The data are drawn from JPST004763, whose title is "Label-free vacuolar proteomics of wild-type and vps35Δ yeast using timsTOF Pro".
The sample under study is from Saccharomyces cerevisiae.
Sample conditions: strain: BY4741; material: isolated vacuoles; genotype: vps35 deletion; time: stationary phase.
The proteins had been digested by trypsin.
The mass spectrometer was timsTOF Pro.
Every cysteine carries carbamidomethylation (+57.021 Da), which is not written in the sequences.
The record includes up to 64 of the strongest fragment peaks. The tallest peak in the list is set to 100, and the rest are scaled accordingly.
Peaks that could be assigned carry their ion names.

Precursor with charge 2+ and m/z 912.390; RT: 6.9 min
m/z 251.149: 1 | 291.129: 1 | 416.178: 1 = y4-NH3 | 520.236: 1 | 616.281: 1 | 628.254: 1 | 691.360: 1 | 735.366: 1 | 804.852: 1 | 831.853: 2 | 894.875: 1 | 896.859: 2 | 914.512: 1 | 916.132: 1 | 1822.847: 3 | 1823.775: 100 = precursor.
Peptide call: TDKEELSEESENDGNK, uncertain, 60%
Precursor neutral mass: 1822.765 Da